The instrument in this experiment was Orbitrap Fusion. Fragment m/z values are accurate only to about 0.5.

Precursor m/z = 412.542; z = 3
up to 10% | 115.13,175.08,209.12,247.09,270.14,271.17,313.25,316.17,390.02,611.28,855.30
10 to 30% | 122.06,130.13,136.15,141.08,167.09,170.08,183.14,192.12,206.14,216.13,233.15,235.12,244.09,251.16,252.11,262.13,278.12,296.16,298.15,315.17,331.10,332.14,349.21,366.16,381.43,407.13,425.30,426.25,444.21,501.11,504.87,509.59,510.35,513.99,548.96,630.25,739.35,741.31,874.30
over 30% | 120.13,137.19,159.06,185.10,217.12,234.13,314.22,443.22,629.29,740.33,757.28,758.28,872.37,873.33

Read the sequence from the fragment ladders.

The neutral mass of the precursor (m/z 412.542, 3+) is 1234.604 Da.

y ions read from the C-terminal end; the starting point is water plus a proton (19.018):
y 185.10: +166.08 = an unassigned stretch
y 314.22: +129.12 = E
y 443.22: +129.00 = E
y 629.29: +186.07 = W
y 757.28: +127.99 = K/Q
y 872.37: +115.09 = D
Whole peptide (MH+) minus the last y ion: 363.24 = an unassigned stretch

That gives {363.24}D(K/Q)WEE{166.08}; these steps do not settle the rest.

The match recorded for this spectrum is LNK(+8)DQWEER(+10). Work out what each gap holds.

363.24: LNK(+8), 363.236 by calculation
166.08: R(+10), 166.109 by calculation
Its calculated mass is 1234.606 Da, and the precursor gives 1234.604.

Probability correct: 99%
Matched peaks:
mz,ion
159.06,immonium W
167.09,y1-H2O
185.10,y1
296.16,y2-H2O
314.22,y2
443.22,y3
444.21,y3 isotope
504.87,y7++
629.29,y4
630.25,y4 isotope
757.28,y5
758.28,y5 isotope
872.37,y6
873.33,y6 isotope